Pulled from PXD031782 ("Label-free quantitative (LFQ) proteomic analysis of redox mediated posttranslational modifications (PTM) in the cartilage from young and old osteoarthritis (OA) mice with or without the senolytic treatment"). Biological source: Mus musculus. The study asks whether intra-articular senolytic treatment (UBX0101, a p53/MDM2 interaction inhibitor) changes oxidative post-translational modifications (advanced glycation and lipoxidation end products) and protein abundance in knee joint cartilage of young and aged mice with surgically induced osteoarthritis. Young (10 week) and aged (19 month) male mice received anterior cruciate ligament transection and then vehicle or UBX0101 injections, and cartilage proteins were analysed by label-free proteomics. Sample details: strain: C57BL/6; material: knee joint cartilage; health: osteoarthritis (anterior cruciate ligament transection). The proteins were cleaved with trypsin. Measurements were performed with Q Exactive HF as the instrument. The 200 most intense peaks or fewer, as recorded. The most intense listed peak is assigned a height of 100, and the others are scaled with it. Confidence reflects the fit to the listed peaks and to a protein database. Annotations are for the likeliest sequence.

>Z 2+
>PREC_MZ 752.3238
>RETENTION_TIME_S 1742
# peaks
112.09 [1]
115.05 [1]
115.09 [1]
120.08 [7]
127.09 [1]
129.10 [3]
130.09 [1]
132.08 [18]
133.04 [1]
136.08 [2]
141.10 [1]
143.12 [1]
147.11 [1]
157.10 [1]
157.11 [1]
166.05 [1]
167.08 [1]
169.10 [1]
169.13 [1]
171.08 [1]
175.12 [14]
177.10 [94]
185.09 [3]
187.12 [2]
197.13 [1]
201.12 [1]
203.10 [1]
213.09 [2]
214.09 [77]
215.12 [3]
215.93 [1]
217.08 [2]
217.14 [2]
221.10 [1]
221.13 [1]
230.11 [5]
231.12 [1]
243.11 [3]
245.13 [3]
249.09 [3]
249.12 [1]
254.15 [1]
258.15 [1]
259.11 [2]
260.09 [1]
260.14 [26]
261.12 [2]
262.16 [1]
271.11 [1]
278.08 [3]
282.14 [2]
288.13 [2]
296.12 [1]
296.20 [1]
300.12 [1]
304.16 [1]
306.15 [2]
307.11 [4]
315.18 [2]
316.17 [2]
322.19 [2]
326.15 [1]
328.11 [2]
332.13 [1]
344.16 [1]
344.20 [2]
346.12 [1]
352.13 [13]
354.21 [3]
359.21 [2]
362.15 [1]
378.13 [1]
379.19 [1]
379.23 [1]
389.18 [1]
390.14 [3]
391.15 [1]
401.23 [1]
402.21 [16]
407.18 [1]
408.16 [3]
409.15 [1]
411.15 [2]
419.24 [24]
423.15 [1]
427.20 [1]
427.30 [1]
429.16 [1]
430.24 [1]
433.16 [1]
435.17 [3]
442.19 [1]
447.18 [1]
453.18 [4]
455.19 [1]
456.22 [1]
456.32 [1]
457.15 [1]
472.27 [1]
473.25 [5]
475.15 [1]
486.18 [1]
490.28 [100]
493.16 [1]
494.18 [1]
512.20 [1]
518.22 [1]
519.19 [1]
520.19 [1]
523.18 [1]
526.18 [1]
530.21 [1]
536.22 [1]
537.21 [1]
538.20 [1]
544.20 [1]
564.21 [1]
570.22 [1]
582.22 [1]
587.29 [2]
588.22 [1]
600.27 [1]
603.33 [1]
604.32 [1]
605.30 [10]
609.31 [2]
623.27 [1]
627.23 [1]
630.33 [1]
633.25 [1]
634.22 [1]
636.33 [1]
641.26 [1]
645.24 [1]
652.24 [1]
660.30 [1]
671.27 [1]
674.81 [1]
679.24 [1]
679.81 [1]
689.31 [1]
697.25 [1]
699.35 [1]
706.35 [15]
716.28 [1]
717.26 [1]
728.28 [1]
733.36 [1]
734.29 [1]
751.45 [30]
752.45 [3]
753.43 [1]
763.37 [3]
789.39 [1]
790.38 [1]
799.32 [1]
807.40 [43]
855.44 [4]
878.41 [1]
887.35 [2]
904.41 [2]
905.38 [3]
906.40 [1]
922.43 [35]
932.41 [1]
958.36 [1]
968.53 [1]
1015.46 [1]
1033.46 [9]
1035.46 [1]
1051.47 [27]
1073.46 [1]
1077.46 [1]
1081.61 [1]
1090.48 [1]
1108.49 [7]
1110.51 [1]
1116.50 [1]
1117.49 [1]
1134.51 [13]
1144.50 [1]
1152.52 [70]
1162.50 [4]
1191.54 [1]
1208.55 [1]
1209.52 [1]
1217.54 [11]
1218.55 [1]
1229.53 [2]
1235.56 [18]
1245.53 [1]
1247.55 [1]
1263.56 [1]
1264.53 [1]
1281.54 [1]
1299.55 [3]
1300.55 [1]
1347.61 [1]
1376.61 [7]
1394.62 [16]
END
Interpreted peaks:
- 490.28: y4
- 177.10: a1
- 1152.52: y10
- 807.40: y7
- 922.43: y8
- 1051.47: y9
- 419.24: y3
- 1235.56: y11-CH4SO
- 402.21: y3-NH3
- 706.35: y6
- 175.12: y1
- 352.13: b2
- 1134.51: y10-H2O
- 605.30: y5
- 1033.46: y9-H2O
- 120.08: imm. F
- 473.25: y4-NH3
- 453.18: b3
- 435.17: b3-H2O
- 245.13: internal PF
- 1299.55: y11
- 249.09: internal M[+15.9949]T
- 185.09: internal TT-H2O
- 288.13: b2-CH4SO
- 316.17: internal APF
- 904.41: y8-H2O
- 217.14: internal PF-CO
- 322.19: y2
- 217.08: internal DT
- 587.29: y5-H2O
- 328.11: internal TED-H2O
- 789.39: y7-H2O
- 1281.54: y11-H2O
- 346.12: internal TED
- 169.10: internal AP
- 564.21: b4-H2O
- 401.23: y3-H2O
- 472.27: y4-H2O
- 221.10: internal M[+15.9949]T-CO
- 141.10: internal AP-CO
- 447.18: internal TEDT
- 633.25: b5-CH4SO
- 389.18: b3-CH4SO
- 203.10: internal TT
- 697.25: b5
- 378.13: internal M[+15.9949]TE
- 112.09: imm. R-NH3
- 157.11: y1-H2O
- 679.24: b5-H2O
- 433.16: internal DTTD
- 493.16: internal M[+15.9949]TED
- 582.22: b4
- 518.22: b4-CH4SO
- 1300.55: y11 isotope
Peptide: [+57.0215]-FM[+15.9949]TEDTTDAPFR (confidence 90%)
Mods: carbamidomethylation on the N-terminus and oxidation on M2
Elemental formula: C64H94N16O24S
Monoisotopic mass: 1502.6348 Da
Share of listed intensity explained: 63%
Backbone bonds with an ion: 11 of 11
From protein: Leukocyte elastase inhibitor A (Serpinb1a, Q9D154)
Organism: Mus musculus
Precursor neutral mass: 1502.633 Da
Order not shown by the fragments: none